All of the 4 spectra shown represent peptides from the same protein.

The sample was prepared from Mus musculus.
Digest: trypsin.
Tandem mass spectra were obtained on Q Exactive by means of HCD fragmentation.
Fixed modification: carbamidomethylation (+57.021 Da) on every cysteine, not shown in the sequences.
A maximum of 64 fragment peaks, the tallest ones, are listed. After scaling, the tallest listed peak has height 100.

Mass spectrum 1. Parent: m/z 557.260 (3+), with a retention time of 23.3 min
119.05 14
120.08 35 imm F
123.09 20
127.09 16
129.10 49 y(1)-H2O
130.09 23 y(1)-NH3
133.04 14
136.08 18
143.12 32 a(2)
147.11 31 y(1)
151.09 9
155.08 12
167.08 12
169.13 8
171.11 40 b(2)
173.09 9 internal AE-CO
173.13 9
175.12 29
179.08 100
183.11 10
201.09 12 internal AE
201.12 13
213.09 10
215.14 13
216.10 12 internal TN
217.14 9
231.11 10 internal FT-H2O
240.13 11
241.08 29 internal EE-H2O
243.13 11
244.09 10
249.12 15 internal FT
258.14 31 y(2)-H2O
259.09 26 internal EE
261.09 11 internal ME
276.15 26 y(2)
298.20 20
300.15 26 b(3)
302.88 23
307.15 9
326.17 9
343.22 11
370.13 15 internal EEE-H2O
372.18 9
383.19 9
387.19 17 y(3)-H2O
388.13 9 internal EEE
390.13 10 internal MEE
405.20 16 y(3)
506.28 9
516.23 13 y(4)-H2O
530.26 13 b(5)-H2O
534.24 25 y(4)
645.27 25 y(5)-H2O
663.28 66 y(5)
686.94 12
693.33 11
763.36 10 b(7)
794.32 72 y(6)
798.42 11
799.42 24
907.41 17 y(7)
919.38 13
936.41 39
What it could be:
#1 VAEFTTNLMEEEEK (99%)

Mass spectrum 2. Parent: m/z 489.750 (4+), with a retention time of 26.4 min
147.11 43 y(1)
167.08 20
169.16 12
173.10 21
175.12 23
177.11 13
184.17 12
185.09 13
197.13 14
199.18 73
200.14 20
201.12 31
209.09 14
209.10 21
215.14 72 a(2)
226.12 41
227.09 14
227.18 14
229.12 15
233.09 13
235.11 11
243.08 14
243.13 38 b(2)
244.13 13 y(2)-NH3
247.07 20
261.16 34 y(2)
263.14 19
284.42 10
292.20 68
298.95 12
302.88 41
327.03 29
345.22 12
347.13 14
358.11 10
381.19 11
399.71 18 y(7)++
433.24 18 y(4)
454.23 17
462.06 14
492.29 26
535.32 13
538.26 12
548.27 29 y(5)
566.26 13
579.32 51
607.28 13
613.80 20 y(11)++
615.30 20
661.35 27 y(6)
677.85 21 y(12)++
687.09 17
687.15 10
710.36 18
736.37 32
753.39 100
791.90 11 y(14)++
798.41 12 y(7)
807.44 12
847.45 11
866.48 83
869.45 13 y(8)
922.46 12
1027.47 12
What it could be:
#1 LEMDLKDLEAHIDTANK (99%)
Likely interfering peptide: QQSLETAMSFVAR [z=3] - y(1) 175.12, y(3) 345.22, y(4) 492.29, y(5) 579.32, y(6) 710.36

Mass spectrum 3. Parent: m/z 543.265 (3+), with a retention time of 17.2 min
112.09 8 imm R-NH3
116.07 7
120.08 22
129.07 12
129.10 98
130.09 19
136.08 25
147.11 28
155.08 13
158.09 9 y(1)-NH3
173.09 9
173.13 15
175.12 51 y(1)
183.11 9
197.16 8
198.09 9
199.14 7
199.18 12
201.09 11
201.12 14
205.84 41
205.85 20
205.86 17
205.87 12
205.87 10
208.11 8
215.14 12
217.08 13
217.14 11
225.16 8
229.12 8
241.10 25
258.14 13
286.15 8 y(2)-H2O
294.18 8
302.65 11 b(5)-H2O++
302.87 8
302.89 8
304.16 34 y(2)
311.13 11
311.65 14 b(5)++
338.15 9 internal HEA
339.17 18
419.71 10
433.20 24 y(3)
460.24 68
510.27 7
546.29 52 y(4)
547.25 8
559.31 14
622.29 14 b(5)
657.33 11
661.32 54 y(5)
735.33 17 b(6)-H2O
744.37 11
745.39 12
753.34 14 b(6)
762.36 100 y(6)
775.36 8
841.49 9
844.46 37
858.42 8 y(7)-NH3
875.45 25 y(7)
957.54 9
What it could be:
#1 NK[Acetyl]HEAMITDLEER (90%)
#2 [Acetyl]-NKHEAMITDLEER (10%)
Likely interfering peptide: KLVWVPSEK [z=2] - y(1) 147.11, y(4) 460.24, y(5) 559.31, y(6) 745.39, y(7) 844.46, y(8) 957.54

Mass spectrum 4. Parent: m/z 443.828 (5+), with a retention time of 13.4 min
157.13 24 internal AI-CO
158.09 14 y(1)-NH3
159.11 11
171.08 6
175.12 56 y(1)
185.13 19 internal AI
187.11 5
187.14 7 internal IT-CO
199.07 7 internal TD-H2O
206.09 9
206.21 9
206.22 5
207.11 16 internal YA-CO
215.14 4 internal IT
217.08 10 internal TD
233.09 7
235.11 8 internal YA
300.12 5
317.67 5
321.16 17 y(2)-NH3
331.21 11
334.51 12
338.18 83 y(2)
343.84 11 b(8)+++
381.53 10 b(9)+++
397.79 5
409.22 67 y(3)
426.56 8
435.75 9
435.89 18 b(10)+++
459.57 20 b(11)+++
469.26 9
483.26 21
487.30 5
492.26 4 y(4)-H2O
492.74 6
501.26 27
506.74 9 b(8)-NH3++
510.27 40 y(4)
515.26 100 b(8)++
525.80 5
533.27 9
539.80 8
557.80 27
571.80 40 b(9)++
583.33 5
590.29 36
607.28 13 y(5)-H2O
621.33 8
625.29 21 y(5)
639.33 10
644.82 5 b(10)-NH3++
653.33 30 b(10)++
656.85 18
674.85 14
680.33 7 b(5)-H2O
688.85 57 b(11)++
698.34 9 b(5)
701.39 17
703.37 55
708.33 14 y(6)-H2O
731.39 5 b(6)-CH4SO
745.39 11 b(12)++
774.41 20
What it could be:
#1 KRHEM[Oxidation]PPHIYAITDTAYR (99%)

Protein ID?
Myosin-9 (Myh9, Q8VDD5).